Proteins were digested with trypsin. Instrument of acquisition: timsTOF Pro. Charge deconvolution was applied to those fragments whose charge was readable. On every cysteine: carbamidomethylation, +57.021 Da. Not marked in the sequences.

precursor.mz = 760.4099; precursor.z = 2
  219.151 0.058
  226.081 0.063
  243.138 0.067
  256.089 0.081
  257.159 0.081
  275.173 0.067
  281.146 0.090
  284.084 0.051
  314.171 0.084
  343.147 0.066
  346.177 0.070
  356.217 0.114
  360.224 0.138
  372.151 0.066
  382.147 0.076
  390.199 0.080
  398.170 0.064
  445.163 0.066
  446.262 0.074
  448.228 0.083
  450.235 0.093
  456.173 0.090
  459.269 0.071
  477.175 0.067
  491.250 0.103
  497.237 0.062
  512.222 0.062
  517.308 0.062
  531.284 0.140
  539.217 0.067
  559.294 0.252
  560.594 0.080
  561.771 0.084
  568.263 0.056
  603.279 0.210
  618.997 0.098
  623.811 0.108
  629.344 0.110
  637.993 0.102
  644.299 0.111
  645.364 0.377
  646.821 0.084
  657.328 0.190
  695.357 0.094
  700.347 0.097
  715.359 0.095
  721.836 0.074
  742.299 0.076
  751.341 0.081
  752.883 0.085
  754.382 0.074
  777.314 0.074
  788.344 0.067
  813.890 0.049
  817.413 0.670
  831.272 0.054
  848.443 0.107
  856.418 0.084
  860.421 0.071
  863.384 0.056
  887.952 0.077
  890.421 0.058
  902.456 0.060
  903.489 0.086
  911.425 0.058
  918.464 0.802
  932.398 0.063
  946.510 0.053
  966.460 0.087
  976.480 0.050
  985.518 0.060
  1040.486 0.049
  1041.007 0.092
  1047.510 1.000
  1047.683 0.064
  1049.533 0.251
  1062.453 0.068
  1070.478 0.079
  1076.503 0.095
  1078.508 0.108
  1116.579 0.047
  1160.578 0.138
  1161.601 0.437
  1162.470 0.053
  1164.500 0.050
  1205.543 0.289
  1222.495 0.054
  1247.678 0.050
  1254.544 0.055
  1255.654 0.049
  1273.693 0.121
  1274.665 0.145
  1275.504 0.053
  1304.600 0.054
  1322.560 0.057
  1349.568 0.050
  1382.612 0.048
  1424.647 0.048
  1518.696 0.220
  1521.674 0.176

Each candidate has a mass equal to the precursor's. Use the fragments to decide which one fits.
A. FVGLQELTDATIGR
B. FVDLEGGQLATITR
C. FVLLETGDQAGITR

Option C. Matched b and y ions: 2 for A, 1 for B and 8 for C.

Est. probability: 99%
Fragment annotation:
| m/z | ion |
|---|---|
| 1047.510 | y10 |
| 918.464 | y9 |
| 817.413 | y8 |
| 645.364 | y6 |
| 1160.578 | y11 |
| 360.224 | b3 |
| 1273.693 | y12 |
| 356.217 | int(LLE) |
| 372.151 | int(GDQA) |
| 517.308 | y5 |
| 985.518 | b9-H2O |
| 219.151 | a2 |
| 1255.654 | y12-H2O |